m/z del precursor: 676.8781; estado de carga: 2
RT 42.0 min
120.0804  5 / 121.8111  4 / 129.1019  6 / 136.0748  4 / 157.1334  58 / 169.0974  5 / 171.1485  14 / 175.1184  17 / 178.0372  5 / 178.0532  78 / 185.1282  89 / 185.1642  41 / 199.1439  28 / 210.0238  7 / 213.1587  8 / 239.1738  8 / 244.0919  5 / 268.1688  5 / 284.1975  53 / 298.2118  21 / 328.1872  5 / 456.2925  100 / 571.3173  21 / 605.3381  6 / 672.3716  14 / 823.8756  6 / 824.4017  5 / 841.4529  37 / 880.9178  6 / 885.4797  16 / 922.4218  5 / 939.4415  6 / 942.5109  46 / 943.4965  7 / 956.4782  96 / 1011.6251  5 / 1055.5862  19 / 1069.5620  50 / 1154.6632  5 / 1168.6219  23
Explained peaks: 157.1334 (a2), 169.0974 (internal-PA), 175.1184 (y1), 185.1282 (b2), 185.1642 (internal-IV-CO), 213.1587 (internal-IV), 284.1975 (b3), 328.1872 (internal-VID), 456.2925 (y4), 571.3173 (y5), 841.4529 (y8), 939.4415 (y9-NH3), 956.4782 (y9), 1069.5620 (y10), 1168.6219 (y11)
Peptide matches: {"AIVIDGNVDPALR": 0.99}
Modifications: none; Chemical formula: C59H101N17O19; Monoisotopic mass: 1351.7460 Da; Precursor mass error: -3.2 ppm; Intensity explained: 65%; Bonds covered: 7 of 12; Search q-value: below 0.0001; Organism: Amycolatopsis mediterranei; Precursor neutral mass: 1351.742 Da; Order not fixed by the main ion series: A1-I2, G6-V8, P10-L12

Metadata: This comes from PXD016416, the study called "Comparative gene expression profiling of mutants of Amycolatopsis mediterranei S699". Species sampled: Amycolatopsis mediterranei S699. Sample conditions: material: cells. The peptides come from proteins digested with trypsin. The instrument used was Q Exactive.